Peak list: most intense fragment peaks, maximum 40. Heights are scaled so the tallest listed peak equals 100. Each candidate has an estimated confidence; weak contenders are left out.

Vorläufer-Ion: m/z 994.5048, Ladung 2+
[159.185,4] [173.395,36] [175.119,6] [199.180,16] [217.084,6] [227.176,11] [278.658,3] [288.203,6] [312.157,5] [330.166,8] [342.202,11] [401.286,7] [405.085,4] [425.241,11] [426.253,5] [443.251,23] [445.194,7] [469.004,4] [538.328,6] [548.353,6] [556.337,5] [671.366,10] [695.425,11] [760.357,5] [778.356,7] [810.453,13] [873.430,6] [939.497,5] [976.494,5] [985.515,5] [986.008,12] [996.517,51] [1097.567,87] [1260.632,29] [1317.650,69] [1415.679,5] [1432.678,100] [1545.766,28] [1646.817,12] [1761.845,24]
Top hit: LIDTLDGYTGEDFFLLR [99%]
Modifications: none
Calculated monoisotopic mass: 1986.9939 Da
Error: +0.6 ppm
Intensity explained: 88%
Protein: biotin--[biotin carboxyl-carrier protein] ligase (birA, A0A0D8FXV8)
Observed mass: 1986.995 Da
Annotation:
mz,ion
175.119,y1+
199.180,a2+
217.084,internal DT
227.176,b2+
288.203,y2+
312.157,internal IDT-H2O
330.166,internal IDT
342.202,b3+
401.286,y3+
425.241,b4-H2O+
443.251,b4+
445.194,internal DTLD
538.328,b5-H2O+
548.353,y4+
556.337,b5+
671.366,b6+
695.425,y5+
810.453,y6+
873.430,b8-H2O+
939.497,y7+
985.515,precursor-H2O++
986.008,precursor-H2O++ iso1
996.517,y8+
1097.567,y9+
1260.632,y10+
1317.650,y11+
1432.678,y12+
1545.766,y13+
1646.817,y14+
1761.845,y15+

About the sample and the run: The sample comes from Ferrimicrobium acidiphilum DSM 19497. The sample: run type: fraction series; strain: DSM 19497; material: cells; fraction: basic reverse phase fraction 02. The protease here was trypsin. Spectra were acquired by HCD fragmentation; the instrument was Orbitrap Fusion.